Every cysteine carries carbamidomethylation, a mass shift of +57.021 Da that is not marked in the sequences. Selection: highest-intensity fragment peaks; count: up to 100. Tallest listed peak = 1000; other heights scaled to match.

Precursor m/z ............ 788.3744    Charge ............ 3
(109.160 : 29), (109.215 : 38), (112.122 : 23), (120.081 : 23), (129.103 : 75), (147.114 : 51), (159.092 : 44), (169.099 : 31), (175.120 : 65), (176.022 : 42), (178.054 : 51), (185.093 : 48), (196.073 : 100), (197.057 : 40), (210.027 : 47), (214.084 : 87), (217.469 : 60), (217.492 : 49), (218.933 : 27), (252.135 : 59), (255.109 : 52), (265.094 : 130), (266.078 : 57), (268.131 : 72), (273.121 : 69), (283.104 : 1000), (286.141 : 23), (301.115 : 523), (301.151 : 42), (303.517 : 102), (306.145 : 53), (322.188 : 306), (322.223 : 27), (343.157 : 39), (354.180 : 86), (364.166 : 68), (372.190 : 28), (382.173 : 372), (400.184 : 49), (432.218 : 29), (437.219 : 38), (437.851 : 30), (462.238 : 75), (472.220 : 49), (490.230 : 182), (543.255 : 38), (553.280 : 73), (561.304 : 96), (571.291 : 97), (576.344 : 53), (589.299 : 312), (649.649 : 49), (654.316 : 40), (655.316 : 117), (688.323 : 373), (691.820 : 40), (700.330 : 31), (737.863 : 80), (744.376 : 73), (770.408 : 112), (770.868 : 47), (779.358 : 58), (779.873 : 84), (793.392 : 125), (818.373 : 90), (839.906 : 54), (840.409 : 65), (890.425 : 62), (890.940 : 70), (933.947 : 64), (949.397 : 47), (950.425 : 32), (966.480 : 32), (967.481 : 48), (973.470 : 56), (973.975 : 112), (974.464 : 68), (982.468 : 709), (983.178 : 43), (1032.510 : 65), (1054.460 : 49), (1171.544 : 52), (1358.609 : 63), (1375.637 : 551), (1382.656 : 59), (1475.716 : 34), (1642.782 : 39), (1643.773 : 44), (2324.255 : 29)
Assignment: [Acetyl]-NGSVPSTGFVPAGNQDGNGKDFR (0.85)
Calculated monoisotopic mass: 2362.0938 Da | Mass error: +3.2 ppm | Cleavages seen: 12 of 22 | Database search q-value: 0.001 | From protein: Peptide ABC transporter substrate-binding protein (KB449_21935, A0ABT6TL90) | Location: 355-377 | Neutral mass: 2362.101 Da | Order not fixed by the main ion series: N1-G2, G8-F9, P11-D16, G17-K20
Peak identities: immonium F 120.081; internal PA 169.099; y(1) 175.120; internal PS 185.093; b(2)-H2O 196.073; b(2)-NH3 197.057; b(2) 214.084; internal PST-H2O 268.131; a(3) 273.121; b(3)-H2O 283.104; internal PST 286.141; b(3) 301.115; internal GKD 301.151; internal TGF 306.145; y(2) 322.188; a(4) 372.190; b(4)-H2O 382.173; b(4) 400.184; y(3) 437.219; internal PSTGF 490.230; internal PSTGFV 589.299; y(13)^2 688.323; y(14)^2 737.863; y(7) 793.392; y(16)^2 839.906; y(16)^2 13C 840.409; y(17)^2 890.425; y(18)^2 933.947; y(19)-H2O^2 973.470; y(19)-H2O^2 13C 973.975; y(19)^2 982.468; y(13)-NH3 1358.609; y(13) 1375.637

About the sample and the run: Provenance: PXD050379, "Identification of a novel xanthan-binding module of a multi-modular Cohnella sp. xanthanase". Organism: Cohnella sp. Recorded for this sample: strain: 56 VKM B-36720; genome: JAZDQE000000000; material: culture supernatant (secretome); extract: in-gel tryptic digest. Digestion enzyme: trypsin. Instrument used: Q Exactive HF. Fragmentation used: HCD.